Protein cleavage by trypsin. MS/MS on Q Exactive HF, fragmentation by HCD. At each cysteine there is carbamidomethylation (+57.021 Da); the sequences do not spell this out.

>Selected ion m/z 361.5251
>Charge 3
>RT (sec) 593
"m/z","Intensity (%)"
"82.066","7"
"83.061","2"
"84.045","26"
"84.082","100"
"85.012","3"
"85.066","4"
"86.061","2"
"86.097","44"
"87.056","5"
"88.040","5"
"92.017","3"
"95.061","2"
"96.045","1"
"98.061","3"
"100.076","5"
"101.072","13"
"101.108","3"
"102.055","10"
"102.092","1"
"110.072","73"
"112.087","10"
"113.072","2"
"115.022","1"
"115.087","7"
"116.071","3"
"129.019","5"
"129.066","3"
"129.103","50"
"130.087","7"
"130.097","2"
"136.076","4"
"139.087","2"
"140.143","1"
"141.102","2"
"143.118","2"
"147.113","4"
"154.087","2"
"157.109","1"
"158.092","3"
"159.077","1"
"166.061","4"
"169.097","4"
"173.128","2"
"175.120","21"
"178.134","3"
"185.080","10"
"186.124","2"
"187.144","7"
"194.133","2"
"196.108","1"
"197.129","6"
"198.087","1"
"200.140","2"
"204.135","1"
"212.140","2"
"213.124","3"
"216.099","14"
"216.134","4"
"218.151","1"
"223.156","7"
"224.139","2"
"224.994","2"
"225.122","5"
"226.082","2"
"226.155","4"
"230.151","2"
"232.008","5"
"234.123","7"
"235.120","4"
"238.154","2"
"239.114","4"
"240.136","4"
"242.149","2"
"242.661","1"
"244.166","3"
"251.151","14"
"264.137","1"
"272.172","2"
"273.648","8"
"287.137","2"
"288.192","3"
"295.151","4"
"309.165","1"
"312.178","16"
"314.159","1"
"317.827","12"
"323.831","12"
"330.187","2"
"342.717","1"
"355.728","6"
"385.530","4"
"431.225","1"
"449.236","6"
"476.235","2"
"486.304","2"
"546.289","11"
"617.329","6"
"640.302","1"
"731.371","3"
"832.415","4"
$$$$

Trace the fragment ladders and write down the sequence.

Precursor m/z 361.5251 at 3+ works out to 1081.553 Da neutral mass.

Starting from water plus a proton (19.018), the y series reads from the C-terminus:
y1 175.120: +156.102 = R
y2 312.178: +137.058 = H
y3 449.236: +137.058 = H
y4 546.289: +97.053 = P
y5 617.329: +71.040 = A
y6 731.371: +114.042 = N
y7 832.415: +101.044 = T
Interval from the last y ion to the full peptide (MH+): 250.15 = tentatively H + L/I, order unknown

Partial sequence: [250.15]TNAPHHR.

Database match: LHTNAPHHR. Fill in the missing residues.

250.15 = LH (calculated 250.143)
Total: 1081.553 Da calculated, 1081.553 Da from the precursor.

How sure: 0.99
Assignments: [(86.097, "imm. L/I"), (87.056, "imm. N"), (110.072, "imm. H"), (112.087, "imm. R-NH3"), (157.109, "y1-H2O+"), (158.092, "y1-NH3+"), (175.120, "y1+"), (223.156, "a2+"), (225.122, "y3++"), (251.151, "b2+"), (273.648, "y4++"), (287.137, "internal TNA"), (295.151, "y2-NH3+"), (309.165, "y5++"), (312.178, "y2+"), (323.831, "y8+++"), (431.225, "y3-H2O+"), (449.236, "y3+"), (476.235, "y8-H2O++"), (546.289, "y4+"), (617.329, "y5+"), (731.371, "y6+"), (832.415, "y7+")]